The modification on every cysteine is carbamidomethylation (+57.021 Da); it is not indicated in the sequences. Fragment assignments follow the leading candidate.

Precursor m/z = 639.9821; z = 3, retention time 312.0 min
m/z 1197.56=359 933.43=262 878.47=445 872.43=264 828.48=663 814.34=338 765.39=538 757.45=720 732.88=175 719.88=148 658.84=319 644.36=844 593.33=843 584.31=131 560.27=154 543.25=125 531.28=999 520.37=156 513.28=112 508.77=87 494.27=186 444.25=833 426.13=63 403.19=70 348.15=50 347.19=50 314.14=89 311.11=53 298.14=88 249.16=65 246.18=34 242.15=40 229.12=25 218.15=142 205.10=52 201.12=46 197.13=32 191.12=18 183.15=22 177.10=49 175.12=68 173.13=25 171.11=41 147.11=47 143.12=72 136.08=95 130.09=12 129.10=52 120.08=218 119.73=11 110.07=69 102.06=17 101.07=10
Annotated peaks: 147.11 is y1 +K; 218.15 is y2 +A; 347.19 is y3 +E; 444.25 is y4 +P; 531.28 is y5 +S; 644.36 is y6 +L; 757.45 is y7 +L; 828.48 is y8 +A; 205.10 is b2 +GF; 814.34 is b7; 129.10 is y1-H2O; 130.09 is y1-NH3; 201.12 is y2-NH3; 177.10 is a2; 298.14 is int PEA; 311.11 is int YM[Oxidation]; 314.14 is int SPE; 102.06 is imm E; 120.08 is imm F; 136.08 is imm Y
Call: GFLYM[Oxidation]DAFEALLSPEAK
Estimated confidence: 99%
Matched intensity: 52%; Bonds covered: 10 of 16; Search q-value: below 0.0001; Precursor neutral mass: 1916.924 Da

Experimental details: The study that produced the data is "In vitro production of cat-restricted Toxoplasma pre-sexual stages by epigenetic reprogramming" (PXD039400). The study covers Homo sapiens and Toxoplasma gondii RH. Experimental condition: strain: RH AP2XII-1 mAID / AP2XI-2 mAID; material: infected human foreskin fibroblast cells; genotype: AP2XII-1 and AP2XI-2 conditional double knockdown (auxin-inducible degron); treatment: indole-3-acetic acid (AP2 depletion); time: 48 h; medium: DMEM with 10% fetal bovine serum. The digestion used trypsin. Analysis was carried out on Q Exactive HF.